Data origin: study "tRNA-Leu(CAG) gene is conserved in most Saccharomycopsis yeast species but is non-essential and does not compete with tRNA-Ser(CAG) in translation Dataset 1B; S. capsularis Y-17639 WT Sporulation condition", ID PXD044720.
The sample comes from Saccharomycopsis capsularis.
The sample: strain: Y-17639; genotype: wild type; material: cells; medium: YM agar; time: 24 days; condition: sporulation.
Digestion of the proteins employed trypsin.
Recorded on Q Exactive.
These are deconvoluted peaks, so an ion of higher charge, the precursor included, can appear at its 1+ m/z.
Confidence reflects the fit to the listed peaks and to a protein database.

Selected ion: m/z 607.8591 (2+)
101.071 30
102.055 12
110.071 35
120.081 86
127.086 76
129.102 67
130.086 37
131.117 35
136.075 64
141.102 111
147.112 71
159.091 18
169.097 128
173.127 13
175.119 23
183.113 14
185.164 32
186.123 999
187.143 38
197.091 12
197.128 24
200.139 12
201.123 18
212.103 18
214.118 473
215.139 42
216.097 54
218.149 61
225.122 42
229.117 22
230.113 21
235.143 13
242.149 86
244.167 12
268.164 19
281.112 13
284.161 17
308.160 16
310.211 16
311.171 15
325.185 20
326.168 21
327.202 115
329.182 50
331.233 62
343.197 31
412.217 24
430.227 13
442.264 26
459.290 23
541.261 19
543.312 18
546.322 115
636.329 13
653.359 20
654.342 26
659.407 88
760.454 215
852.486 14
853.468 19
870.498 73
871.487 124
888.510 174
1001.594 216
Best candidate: NVIQTLSQLAK
ID confidence: firm, 99%
Monoisotopic mass: 1213.7030 Da
Error: +0.5 ppm
Intensity explained: 78%
Bond coverage: 9 of 10
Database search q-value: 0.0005
Protein: Fimbrin (DASC09_036160, A0AAV5QNU2)
Order not fixed by the main ion series: N1-V2
Ion assignments:
mz,ion
101.071,imm. Q
129.102,y1-H2O
130.086,y1-NH3
147.112,y1
186.123,a2
187.143,int(TL-CO)
197.091,b2-NH3
197.128,int(TL-H2O)
200.139,y2-H2O
201.123,y2-NH3
212.103,int(QT-H2O)
214.118,b2
215.139,int(TL)
216.097,int(SQ)
218.149,y2
230.113,int(QT)
242.149,int(IQ)
311.171,int(LSQ-H2O)
325.185,int(IQT-H2O)
327.202,b3
329.182,int(LSQ)
331.233,y3
343.197,int(IQT)
430.227,int(QTLS)
442.264,y4-NH3
459.290,y4
546.322,y5
659.407,y6
760.454,y7
870.498,y8-H2O
871.487,y8-NH3
888.510,y8
1001.594,y9